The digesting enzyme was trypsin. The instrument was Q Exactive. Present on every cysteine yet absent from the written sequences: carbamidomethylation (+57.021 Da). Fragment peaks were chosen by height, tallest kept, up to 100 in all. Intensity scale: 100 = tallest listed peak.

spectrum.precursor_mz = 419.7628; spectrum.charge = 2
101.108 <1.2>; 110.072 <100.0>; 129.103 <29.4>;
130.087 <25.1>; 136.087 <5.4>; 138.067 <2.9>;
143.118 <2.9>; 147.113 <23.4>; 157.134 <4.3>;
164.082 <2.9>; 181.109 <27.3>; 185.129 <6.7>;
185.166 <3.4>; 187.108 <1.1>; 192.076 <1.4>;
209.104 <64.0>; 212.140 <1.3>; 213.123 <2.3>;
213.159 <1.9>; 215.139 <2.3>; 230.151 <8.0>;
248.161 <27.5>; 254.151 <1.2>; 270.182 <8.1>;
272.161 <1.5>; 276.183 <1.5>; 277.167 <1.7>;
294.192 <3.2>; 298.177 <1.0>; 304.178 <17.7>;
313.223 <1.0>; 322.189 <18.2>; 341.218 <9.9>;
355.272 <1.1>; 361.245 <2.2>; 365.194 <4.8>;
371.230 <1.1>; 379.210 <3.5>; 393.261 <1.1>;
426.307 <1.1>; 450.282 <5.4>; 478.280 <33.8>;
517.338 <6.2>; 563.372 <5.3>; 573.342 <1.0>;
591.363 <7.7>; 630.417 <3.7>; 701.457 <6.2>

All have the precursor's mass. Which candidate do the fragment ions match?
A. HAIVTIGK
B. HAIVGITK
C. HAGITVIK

Candidate B.

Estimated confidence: almost certain
Fragment matches: 147.113 is y1 | 248.161 is y2 | 361.245 is y3 | 517.338 is y5 | 630.417 is y6 | 701.457 is y7 | 209.104 is b2 | 322.189 is b3 | 478.280 is b5 | 591.363 is b6 | 129.103 is y1-H2O | 130.087 is y1-NH3 | 230.151 is y2-H2O | 304.178 is b3-H2O | 181.109 is a2 | 294.192 is a3 | 450.282 is a5 | 563.372 is a6 | 157.134 is internal AI-CO | 185.129 is internal AI | 185.166 is internal IV-CO | 213.159 is internal IV | 215.139 is internal IT | 254.151 is internal GIT-H2O | 270.182 is internal IVG | 272.161 is internal GIT | 341.218 is internal AIVG | 371.230 is internal VGIT | 101.108 is immonium K | 110.072 is immonium H